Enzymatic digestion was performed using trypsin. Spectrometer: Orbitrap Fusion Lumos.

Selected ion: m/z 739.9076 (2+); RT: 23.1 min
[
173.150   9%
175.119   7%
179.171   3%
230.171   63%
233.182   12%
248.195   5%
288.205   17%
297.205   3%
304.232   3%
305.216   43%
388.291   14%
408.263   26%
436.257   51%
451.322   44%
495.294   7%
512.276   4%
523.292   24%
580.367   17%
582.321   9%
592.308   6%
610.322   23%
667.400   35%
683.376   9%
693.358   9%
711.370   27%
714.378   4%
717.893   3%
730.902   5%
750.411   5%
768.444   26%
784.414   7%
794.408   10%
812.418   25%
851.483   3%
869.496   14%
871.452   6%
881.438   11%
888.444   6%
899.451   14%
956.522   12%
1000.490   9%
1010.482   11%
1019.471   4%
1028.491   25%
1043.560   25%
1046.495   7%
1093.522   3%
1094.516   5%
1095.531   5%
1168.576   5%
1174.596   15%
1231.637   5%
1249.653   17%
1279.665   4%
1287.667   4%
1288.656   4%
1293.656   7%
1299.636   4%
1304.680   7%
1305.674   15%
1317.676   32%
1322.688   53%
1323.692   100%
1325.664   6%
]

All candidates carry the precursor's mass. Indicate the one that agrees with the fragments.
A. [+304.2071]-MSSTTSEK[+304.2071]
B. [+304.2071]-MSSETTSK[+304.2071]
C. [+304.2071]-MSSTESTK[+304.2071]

The answer is A. Totals of matched b and y ions: 14 for A, 8 for B and 10 for C.

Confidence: 0.99
Peaks accounted for: 451.322 = y1 | 580.367 = y2 | 667.400 = y3 | 768.444 = y4 | 869.496 = y5 | 956.522 = y6 | 1043.560 = y7 | 436.257 = b1 | 523.292 = b2 | 610.322 = b3 | 711.370 = b4 | 812.418 = b5 | 899.451 = b6 | 1028.491 = b7 | 851.483 = y5-H2O | 592.308 = b3-H2O | 693.358 = b4-H2O | 794.408 = b5-H2O | 881.438 = b6-H2O | 1010.482 = b7-H2O | 408.263 = a1 | 495.294 = a2 | 582.321 = a3 | 683.376 = a4 | 871.452 = a6 | 730.902 = prec-H2O++ | 305.216 = whole tag